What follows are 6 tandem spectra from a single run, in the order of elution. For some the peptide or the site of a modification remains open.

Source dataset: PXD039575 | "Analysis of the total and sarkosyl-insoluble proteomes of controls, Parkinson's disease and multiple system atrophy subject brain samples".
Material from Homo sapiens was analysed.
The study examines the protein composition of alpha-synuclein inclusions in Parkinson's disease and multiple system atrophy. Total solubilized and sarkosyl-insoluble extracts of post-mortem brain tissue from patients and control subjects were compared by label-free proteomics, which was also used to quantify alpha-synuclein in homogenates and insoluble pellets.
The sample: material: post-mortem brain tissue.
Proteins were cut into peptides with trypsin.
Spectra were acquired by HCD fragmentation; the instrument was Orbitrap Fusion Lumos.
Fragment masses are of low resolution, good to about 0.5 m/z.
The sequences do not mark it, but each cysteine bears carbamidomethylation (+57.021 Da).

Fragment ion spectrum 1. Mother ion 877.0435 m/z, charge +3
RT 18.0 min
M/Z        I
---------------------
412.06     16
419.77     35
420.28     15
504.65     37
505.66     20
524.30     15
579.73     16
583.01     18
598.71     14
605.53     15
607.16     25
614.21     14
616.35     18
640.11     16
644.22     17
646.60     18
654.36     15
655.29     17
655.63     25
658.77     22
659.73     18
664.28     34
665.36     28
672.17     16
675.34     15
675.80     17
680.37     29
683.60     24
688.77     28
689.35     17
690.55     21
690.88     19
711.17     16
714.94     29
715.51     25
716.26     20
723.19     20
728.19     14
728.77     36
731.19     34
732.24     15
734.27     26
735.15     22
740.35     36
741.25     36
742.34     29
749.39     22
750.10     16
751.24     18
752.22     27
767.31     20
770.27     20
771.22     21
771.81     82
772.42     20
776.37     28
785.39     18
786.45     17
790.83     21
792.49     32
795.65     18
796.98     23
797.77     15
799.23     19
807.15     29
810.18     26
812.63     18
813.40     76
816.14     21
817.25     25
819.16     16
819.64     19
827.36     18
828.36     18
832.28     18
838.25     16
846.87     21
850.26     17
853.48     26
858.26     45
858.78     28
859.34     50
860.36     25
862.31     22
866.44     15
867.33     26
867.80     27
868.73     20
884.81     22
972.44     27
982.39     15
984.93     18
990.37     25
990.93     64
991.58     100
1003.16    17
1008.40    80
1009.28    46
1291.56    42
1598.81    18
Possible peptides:
* DGISDSDSSTSSEEEESWEPLRGK at M+2, 35%
* other, 65%
Precursor neutral mass: 2628.109 Da (M+2 peak)
Identified fragments: 972.44: y8, 828.36: b16^2, 672.17: b7-H2O

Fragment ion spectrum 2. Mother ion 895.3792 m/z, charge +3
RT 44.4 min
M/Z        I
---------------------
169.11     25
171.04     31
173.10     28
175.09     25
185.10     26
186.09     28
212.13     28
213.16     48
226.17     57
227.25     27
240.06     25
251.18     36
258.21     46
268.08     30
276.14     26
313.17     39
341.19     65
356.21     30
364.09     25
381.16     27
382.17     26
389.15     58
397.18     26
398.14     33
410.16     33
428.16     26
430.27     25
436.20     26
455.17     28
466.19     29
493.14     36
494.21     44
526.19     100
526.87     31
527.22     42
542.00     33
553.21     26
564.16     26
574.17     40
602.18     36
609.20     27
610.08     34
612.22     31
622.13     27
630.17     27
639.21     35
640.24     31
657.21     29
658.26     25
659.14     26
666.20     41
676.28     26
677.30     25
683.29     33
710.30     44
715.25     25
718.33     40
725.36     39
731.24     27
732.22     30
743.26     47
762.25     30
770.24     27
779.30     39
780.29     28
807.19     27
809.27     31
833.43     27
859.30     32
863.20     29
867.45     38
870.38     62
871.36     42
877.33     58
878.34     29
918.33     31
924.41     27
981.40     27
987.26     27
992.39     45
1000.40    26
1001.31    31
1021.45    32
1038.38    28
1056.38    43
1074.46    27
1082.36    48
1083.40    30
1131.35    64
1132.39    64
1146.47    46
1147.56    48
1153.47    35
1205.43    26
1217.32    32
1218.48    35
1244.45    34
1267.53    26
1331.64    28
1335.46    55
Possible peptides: unknown
Precursor neutral mass: 2683.116 Da

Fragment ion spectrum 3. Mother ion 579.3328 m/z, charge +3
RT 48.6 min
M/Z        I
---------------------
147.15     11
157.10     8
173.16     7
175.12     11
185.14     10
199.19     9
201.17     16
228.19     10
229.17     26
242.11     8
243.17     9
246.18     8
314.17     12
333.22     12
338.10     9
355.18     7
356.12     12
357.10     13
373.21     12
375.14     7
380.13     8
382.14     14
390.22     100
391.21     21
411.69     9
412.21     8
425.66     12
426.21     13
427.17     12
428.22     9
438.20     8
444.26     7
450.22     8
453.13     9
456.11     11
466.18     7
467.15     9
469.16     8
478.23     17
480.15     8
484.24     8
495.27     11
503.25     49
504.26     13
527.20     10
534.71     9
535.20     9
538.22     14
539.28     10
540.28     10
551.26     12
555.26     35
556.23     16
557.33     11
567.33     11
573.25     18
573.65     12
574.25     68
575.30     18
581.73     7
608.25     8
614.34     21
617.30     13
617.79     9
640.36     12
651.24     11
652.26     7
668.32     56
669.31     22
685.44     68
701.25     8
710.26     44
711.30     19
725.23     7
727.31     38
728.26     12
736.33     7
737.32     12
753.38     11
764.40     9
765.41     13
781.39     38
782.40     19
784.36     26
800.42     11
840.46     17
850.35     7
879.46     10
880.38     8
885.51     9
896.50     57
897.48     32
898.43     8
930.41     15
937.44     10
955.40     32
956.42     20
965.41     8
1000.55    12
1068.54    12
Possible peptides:
* KLNQALLDLH[+15.9949]ALGSAR, 75%
* other, 25%
Precursor neutral mass: 1734.977 Da
Identified fragments: 175.12: y1 +R, 246.18: y2 +A, 333.22: y3 +S, 390.22: y4 +G, 503.25: y5 +L, 574.25: y6 +A, 727.31: y7 +H[+15.9949], 840.46: y8 +L, 955.40: y9 +D, 478.23: y9^2, 1068.54: y10 +L, 535.20: y10^2, 242.11: b2 +KL, 356.12: b3 +N, 484.24: b4 +Q, 555.26: b5 +A, 668.32: b6 +L, 896.50: b8 +LD, 581.73: b10^2 +LH[+15.9949], 617.30: b11^2 +A, 710.26: y7-NH3, 466.18: b4-H2O, 467.15: b4-NH3, 538.22: b5-NH3, 764.40: b7-NH3, 640.36: a6, 781.39: b7 or b15^2, 504.26: y5 M+1, 575.30: y6 M+1, 669.31: b6 M+1, 711.30: y7-NH3 M+1, 728.26: y7 M+1, 897.48: b8 M+1, 956.42: y9 M+1

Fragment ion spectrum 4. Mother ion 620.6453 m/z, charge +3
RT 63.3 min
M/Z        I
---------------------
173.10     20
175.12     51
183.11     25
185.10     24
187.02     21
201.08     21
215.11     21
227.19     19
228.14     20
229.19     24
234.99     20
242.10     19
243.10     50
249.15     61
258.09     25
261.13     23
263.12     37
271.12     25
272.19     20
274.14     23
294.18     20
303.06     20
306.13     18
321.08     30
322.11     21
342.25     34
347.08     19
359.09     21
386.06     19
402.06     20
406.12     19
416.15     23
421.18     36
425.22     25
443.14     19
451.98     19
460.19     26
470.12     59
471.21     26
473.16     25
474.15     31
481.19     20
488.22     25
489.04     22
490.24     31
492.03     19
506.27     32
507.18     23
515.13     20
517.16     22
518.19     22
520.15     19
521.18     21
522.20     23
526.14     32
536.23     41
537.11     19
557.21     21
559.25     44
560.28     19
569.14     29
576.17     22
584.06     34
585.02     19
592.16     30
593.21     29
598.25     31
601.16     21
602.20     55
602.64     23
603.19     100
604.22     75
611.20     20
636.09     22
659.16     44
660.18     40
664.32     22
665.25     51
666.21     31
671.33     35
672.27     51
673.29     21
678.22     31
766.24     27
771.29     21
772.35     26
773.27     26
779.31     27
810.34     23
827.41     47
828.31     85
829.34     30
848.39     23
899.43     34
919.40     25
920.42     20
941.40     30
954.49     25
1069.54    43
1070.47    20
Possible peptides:
* YITGDQLGALYQ[+0.9840]DFVR, 98%
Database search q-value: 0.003; Protein match: Gamma-enolase (ENO2, P09104); Precursor neutral mass: 1858.914 Da
Identified fragments: 175.12: y1 +R, 274.14: y2 +V, 421.18: y3 +F, 536.23: y4 +D, 665.25: y5 +Q[+0.9840], 828.31: y6 +Y, 941.40: y7 +L, 1069.54: y9 +GA, 678.22: b6, 848.39: b8 +LG, 919.40: b9 +A, 460.19: b9^2, 598.25: b11^2 +LY, 810.34: y6-H2O, 249.15: a2, 522.20: a5, 537.11: y4 M+1, 829.34: y6 M+1, 1070.47: y9 M+1

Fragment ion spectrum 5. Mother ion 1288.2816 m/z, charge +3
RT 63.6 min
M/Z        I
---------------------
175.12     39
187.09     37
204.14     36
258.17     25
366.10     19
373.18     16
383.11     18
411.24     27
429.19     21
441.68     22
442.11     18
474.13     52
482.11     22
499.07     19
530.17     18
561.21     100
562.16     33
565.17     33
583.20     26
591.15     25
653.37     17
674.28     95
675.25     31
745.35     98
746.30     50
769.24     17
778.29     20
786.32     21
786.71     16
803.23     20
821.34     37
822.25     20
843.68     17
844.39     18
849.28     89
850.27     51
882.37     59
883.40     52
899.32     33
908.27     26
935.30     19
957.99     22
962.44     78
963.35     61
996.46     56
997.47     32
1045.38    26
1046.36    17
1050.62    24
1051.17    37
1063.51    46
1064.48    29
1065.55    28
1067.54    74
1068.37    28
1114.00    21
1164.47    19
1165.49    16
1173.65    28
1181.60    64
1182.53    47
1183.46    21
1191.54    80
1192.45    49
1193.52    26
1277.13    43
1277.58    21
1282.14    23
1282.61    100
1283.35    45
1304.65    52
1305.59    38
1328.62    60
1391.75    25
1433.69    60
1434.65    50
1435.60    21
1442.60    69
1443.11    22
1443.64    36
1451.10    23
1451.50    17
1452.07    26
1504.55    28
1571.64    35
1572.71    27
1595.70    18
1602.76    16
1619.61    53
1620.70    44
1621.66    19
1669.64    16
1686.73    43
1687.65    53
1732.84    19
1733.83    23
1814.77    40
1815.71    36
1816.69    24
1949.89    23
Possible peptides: no peptide assigned
Precursor neutral mass: 3861.823 Da

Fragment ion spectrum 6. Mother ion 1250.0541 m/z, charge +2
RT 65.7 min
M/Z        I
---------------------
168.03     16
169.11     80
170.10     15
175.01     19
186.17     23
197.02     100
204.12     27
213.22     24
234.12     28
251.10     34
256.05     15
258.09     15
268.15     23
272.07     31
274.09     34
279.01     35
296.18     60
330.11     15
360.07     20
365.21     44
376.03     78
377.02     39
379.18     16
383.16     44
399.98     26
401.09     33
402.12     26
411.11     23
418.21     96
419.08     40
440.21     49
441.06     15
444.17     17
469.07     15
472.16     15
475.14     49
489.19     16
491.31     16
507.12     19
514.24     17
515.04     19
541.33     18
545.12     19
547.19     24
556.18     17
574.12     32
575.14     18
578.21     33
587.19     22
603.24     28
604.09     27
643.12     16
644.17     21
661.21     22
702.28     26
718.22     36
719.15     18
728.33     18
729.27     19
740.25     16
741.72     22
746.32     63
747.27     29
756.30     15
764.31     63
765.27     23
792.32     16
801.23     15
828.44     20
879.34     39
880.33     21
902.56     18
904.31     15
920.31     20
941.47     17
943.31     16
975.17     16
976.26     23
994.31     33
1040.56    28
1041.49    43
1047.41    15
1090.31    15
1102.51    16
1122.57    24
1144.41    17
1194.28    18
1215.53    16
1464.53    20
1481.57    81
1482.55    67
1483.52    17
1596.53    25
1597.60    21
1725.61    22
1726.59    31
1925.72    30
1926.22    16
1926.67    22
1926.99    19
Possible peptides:
* DYPVVSIEDPFDQDDWAAW[+15.9949]SK, 70%
* other, 30%
Precursor neutral mass: 2498.094 Da
Identified fragments: 234.12: y2 +SK, 507.12: y4 +AW[+15.9949], 578.21: y5 +A, 764.31: y6 +W, 879.34: y7 +D, 994.31: y8 +D, 1481.57: y12, 1596.53: y13 +D, 1725.61: y14 +E, 1925.72: y16 +SI, 279.01: b2 +DY, 376.03: b3 +P, 475.14: b4 +V, 574.12: b5 +V, 661.21: b6 +S, 489.19: y4-H2O, 1464.53: y12-NH3, 556.18: b5-H2O, 756.30: b7-H2O, 251.10: a2, 746.32: a7 or y6-H2O, 765.27: y6 M+1, 880.33: y7 M+1, 1482.55: y12 M+1, 1597.60: y13 M+1